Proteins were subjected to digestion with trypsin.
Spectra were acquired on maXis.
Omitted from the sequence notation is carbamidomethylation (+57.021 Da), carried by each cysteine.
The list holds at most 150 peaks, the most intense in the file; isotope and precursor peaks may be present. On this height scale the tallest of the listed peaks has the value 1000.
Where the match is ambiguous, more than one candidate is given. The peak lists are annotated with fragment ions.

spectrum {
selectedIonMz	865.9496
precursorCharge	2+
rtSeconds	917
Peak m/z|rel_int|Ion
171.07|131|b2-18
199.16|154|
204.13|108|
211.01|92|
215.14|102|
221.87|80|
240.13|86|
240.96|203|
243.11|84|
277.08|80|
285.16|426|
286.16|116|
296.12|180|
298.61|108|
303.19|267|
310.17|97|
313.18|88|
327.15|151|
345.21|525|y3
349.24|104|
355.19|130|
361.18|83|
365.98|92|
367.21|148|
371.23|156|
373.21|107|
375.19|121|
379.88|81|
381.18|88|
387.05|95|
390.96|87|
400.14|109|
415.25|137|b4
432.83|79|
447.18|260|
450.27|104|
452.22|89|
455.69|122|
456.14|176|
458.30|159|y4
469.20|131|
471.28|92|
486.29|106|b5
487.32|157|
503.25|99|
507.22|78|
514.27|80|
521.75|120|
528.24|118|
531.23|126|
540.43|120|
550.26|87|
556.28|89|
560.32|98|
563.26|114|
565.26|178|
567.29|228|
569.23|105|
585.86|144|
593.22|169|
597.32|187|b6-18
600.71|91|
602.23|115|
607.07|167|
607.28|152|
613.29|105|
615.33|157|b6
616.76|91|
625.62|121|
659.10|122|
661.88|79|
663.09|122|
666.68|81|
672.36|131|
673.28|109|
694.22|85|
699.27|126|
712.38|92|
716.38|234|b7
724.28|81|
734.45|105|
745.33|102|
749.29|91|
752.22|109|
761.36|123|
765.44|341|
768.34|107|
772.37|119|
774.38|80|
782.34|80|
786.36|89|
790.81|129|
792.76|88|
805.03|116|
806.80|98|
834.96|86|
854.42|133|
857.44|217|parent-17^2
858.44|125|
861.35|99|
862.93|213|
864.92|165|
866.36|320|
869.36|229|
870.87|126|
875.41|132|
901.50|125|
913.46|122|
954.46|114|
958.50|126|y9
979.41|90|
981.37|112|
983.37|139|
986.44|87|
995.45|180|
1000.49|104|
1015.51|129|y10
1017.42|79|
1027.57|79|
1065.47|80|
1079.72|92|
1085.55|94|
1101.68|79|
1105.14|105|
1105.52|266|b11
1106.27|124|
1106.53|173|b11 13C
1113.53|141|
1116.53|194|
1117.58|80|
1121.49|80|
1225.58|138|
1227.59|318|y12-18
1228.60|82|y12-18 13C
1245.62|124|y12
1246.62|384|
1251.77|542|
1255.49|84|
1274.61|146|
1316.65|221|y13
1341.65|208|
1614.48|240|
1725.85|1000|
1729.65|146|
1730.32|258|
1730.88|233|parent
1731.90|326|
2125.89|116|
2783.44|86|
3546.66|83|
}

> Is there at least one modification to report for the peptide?
The answer is no.

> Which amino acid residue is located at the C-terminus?
Lysine, written K.

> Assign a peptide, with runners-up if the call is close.
STILAETGSNMPAITPK
ID confidence: 99%

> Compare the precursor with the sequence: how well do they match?
Calc. m/z 865.9533, error -4.3 ppm.

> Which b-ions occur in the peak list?
b4, b5, b6, b7 and b11.

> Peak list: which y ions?
y3, y4, y9, y10, y12 and y13.